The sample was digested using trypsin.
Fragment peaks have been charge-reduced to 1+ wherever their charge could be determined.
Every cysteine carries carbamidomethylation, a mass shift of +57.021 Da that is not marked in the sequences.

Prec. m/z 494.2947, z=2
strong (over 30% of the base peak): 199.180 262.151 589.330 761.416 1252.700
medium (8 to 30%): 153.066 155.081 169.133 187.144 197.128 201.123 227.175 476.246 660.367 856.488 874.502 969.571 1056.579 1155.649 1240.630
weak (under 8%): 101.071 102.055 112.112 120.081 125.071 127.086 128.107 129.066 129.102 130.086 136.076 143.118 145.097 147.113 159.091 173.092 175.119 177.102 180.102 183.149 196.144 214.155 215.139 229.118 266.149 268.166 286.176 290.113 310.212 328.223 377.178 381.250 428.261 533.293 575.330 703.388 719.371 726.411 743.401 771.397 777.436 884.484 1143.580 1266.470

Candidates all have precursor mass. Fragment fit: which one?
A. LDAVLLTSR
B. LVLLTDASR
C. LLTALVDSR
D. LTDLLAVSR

C.

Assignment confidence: 99%
Labelled peaks: 175.119 (y1 +R), 262.151 (y2 +S), 377.178 (y3 +D), 476.246 (y4 +V), 589.330 (y5 +L), 660.367 (y6 +A), 761.416 (y7 +T), 874.502 (y8 +L), 227.175 (b2 +LL), 328.223 (b3 +T), 743.401 (y7-H2O), 856.488 (y8-H2O), 310.212 (b3-H2O), 381.250 (b4-H2O), 199.180 (a2), 145.097 (internal TA-CO), 155.081 (internal TA-H2O), 173.092 (internal TA), 187.144 (internal LT-CO), 197.128 (internal LT-H2O), 215.139 (internal LT), 268.166 (internal LTA-H2O), 286.176 (internal LTA)